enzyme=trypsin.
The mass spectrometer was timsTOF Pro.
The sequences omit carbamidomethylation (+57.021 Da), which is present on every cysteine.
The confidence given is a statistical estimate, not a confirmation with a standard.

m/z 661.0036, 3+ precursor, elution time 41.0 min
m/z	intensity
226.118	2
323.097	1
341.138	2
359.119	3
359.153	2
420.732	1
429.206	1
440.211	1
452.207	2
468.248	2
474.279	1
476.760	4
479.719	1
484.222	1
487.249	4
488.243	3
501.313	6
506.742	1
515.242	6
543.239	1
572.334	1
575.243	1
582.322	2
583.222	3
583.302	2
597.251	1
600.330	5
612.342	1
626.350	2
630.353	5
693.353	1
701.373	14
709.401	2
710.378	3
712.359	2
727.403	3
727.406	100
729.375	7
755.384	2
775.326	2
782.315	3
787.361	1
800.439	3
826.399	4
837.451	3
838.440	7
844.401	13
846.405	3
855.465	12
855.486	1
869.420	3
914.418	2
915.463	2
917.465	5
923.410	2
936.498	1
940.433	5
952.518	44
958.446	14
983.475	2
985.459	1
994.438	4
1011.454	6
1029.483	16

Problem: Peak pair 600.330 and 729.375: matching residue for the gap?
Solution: The gap comes to 129.045. The residue that fits is glutamate (E), residue mass 129.043.

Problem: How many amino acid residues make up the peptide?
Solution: It has 17 residues.

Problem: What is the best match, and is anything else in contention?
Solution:
1. KTQELEDNAPQPENVLR | near certain, 99%

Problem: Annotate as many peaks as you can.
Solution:
m/z 226.118: PQ internal
m/z 359.119: EDN internal
m/z 359.153: TQE internal
m/z 440.211: PENV internal
m/z 468.248: y(8)-NH3²⁺
m/z 476.760: y(8)²⁺
m/z 487.249: b(4)
m/z 501.313: y(4)
m/z 515.242: b(9)²⁺
m/z 572.334: a(5)
m/z 582.322: b(5)-H2O
m/z 583.302: b(5)-NH3
m/z 600.330: b(5)
m/z 612.342: y(5)-H2O
m/z 630.353: y(5)
m/z 709.401: y(6)-H2O
m/z 710.378: y(6)-NH3
m/z 727.406: y(6)
m/z 729.375: b(6)
m/z 826.399: b(7)-H2O
m/z 837.451: y(7)-H2O
m/z 838.440: y(7)-NH3
m/z 844.401: b(7)
m/z 855.465: y(7)
m/z 940.433: b(8)-H2O
m/z 952.518: y(8)
m/z 958.446: b(8)
m/z 1029.483: b(9)